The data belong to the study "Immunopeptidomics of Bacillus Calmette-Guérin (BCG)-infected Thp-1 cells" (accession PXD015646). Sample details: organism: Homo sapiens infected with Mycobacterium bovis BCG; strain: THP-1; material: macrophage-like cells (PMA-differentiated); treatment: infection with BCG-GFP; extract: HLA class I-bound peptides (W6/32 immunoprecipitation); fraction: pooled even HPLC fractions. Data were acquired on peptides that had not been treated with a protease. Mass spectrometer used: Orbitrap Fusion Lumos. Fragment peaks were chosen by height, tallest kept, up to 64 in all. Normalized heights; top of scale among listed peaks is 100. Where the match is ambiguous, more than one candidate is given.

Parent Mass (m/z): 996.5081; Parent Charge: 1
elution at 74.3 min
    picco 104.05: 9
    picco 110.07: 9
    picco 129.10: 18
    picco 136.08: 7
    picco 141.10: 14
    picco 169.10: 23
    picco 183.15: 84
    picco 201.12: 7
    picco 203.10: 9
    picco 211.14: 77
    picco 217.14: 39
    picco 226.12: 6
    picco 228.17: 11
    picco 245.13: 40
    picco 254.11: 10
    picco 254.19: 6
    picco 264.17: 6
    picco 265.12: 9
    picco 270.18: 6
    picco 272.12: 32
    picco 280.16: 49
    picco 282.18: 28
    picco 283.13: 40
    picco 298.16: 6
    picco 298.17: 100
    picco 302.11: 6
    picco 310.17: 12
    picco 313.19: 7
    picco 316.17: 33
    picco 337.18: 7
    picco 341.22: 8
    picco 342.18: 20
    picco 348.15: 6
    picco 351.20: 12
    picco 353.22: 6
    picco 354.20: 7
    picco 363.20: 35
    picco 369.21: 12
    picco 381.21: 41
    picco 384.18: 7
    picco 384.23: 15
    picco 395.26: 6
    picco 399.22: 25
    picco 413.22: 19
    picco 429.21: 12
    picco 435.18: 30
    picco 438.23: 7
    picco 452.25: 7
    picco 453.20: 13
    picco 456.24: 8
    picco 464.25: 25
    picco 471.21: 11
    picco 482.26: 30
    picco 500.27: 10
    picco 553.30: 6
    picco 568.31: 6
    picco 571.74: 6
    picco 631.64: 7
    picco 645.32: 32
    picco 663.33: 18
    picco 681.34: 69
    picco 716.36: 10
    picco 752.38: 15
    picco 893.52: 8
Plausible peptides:
1. MLAPLSTTY (99%)
Theoretical neutral mass: 995.4998 Da
Matched intensity: 45%
Backbone bonds with an ion: 6 of 8
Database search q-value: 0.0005
Protein: Monocarboxylate transporter 1 (SLC16A1, P53985)
Neutral mass: 995.501 Da
Order not shown by the fragments: M1-L2, T8-Y9
Matched peaks:
immonium M: 104.05
immonium Y: 136.08
a2: 217.14
b2: 245.13
y2-H2O: 265.12
internal-PLS-H2O: 280.16
internal-LAP: 282.18
y2: 283.13
internal-PLS: 298.17
b3: 316.17
internal-APLS: 369.21
y3: 384.18
internal-LAPL: 395.26
internal-PLST: 399.22
b4: 413.22
y4-H2O: 453.20
y4: 471.21
internal-PLSTT: 500.27
y6-H2O: 663.33
y6: 681.34
y7: 752.38